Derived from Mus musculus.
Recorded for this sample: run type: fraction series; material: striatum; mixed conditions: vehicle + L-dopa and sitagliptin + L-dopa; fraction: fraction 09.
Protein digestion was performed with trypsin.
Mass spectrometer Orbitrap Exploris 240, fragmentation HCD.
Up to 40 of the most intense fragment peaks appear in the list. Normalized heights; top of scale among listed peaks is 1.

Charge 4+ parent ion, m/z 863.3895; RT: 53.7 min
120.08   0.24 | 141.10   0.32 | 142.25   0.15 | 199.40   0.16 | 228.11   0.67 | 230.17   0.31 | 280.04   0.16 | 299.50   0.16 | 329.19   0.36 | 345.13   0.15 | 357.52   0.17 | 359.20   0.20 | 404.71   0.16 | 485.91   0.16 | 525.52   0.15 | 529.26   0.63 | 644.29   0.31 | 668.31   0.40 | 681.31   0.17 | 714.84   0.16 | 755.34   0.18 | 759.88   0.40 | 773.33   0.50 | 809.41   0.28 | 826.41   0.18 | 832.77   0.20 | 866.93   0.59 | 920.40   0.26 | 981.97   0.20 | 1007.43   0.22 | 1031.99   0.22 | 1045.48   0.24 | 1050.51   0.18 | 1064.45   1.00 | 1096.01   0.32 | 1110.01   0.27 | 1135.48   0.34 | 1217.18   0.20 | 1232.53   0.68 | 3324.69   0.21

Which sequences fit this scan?
[TMT6plex]-EHGN[Deamidated]SVC[Carbamidomethyl]FK[TMT6plex]VDGGGGEEPAGSFEDAEGPR (prob. 0.95)

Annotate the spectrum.
immonium F 120.08, cleaved tag 230.17, y3 329.19, b1 359.20, y5 529.26, y6 644.29, b4 668.31, b5 755.34, b9^2+ 759.88, y7 773.33, b10^2+ 809.41, b11^2+ 866.93, y8 920.40, y9 1007.43, b16^2+ 1045.48, y10 1064.45, b17^2+ 1110.01, y11 1135.48, y12 1232.53

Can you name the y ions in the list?
y3, y5, y6, y7, y8, y9, y10, y11 and y12.

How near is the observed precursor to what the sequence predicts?
Calculated m/z: 863.4032; error: -15.8 ppm.

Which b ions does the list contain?
b1, b4, b5, b9, b10, b11, b16 and b17.